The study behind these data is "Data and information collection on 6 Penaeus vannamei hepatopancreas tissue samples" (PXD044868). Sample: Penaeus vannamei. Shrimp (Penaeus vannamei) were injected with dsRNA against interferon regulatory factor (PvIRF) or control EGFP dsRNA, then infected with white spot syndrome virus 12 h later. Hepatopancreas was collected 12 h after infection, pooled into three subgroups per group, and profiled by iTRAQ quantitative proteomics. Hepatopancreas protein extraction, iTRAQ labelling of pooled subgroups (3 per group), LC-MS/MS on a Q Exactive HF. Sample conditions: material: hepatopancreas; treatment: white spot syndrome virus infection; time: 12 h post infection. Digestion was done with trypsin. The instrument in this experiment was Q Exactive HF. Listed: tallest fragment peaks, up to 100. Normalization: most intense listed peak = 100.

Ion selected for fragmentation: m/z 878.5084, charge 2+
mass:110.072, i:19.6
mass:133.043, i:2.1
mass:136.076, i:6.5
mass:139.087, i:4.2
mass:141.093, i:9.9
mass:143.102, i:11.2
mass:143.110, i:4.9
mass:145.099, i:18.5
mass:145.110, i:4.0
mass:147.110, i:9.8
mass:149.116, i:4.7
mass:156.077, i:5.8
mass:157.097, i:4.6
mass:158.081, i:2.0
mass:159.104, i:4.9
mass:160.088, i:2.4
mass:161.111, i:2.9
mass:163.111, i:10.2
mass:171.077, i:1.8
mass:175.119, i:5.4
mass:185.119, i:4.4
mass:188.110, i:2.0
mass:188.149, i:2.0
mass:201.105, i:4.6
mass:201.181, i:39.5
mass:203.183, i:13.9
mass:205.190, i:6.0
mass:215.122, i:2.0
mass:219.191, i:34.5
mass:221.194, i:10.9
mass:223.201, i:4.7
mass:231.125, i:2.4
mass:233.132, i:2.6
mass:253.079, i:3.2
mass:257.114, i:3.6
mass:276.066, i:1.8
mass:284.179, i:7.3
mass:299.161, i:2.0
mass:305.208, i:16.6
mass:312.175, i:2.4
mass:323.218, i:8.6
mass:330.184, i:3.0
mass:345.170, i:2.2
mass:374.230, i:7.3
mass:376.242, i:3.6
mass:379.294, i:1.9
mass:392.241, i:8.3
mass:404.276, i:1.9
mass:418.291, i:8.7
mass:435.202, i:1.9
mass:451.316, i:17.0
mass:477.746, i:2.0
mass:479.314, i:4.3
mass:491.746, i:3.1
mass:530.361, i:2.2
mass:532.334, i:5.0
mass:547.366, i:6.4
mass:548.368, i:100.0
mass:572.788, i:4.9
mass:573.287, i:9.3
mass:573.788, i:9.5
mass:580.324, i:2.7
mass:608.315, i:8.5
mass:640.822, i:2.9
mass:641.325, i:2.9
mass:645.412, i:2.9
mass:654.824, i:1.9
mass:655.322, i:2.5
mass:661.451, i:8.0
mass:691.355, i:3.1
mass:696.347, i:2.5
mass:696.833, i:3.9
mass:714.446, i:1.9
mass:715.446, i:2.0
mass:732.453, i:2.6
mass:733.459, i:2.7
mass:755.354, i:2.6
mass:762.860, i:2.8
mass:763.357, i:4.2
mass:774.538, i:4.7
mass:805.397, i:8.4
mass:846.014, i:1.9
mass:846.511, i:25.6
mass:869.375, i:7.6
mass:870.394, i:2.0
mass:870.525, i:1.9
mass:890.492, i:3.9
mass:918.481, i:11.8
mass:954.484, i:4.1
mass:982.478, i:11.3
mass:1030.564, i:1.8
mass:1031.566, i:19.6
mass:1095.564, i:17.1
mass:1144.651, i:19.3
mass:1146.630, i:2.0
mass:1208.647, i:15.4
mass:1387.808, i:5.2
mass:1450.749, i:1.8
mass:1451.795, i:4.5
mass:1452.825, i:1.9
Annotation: 548.368 (y2) | 846.511 (p-64^2) | 1031.566 (b7-64) | 1144.651 (b8-64) | 1095.564 (b7) | 451.316 (y1) | 1208.647 (b8) | 918.481 (b6-64) | 982.478 (b6) | 608.315 (b3) | 805.397 (b5-64) | 392.241 (b1) | 661.451 (y3) | 774.538 (y4) | 954.484 (a6) | 691.355 (b4-64) | 580.324 (a3) | 755.354 (b4) | 530.361 (y2-18)
Best match: [iTRAQ8plex]-SSEM[Oxidation]NILIPK[iTRAQ8plex]
P(correct): 99%
Close rivals: nothing close
Protein: Adenylyl cyclase-associated protein (C7M84_004819, A0A3R7PMB6) | Observed mass: 1755.002 Da | Residues the ladder does not order: S2-E3, N5-I6